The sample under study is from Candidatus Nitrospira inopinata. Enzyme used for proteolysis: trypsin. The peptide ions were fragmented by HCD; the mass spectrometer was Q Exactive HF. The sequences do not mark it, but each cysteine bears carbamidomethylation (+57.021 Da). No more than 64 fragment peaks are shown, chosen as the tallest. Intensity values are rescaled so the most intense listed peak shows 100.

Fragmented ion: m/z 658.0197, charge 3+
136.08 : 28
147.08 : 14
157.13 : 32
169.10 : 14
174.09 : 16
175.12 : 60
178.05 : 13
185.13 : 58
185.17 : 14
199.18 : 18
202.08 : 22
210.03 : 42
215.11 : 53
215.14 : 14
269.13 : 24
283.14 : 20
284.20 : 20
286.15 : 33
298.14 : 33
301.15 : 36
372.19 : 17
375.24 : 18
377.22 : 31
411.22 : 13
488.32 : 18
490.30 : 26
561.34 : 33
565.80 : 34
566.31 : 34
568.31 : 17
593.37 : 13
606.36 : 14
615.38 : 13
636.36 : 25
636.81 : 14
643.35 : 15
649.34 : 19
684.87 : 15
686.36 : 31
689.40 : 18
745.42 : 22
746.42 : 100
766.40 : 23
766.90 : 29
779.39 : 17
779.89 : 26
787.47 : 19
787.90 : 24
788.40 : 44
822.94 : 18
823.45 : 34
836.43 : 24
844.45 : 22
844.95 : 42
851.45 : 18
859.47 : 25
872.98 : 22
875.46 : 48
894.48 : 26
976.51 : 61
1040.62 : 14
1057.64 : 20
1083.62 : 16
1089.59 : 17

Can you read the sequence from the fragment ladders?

The precursor ion at m/z 658.0197 carries charge 3+, so its neutral mass is 1971.037 Da.

Here is the y series, read from the C-terminus and starting from water plus a proton (19.018):
y1 175.12: +156.10 = R
y3 377.22: +202.10 = perhaps T + T
y4 490.30: +113.08 = L/I
y5 561.34: +71.04 = A
y6 689.40: +128.06 = Q
y7 746.42: +57.02 = G
y8 875.46: +129.04 = E
y9 976.51: +101.05 = T
y10 1089.59: +113.08 = L/I
From the end of the y ladder to the whole peptide (MH+): 882.45 = residues not identified by this step

Stepping through the b ions from the N-terminus, beginning from a proton (1.007):
b2 202.08: +201.07 = tentatively N + S, order unknown
b3 301.15: +99.07 = V
b4 372.19: +71.04 = A

From b 372.19, y 1089.59 and the neutral mass: 511.27 = residues not identified by this step

These steps get as far as (201.07 Da)VA(511.27 Da)LTEGQAL(202.10 Da)R, leaving the gaps open. L is written for L/I.

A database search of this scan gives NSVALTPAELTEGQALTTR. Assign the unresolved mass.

NS weighs 201.075, for the gap of 201.07.
LTPAE weighs 511.264, for the gap of 511.27.
TT weighs 202.095, for the gap of 202.10.
Peptide mass: 1971.027 Da (calculated).

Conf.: confident
Marked peaks: y1 175.12; y3 377.22; y4 490.30; y5 561.34; y6 689.40; y7 746.42; y8 875.46; y9 976.51; y10 1089.59; b2 202.08; b3 301.15; b4 372.19; b3-H2O 283.14; b6-H2O 568.31; a2 174.09; int VAL 284.20; int PAE 298.14; int PAEL 411.22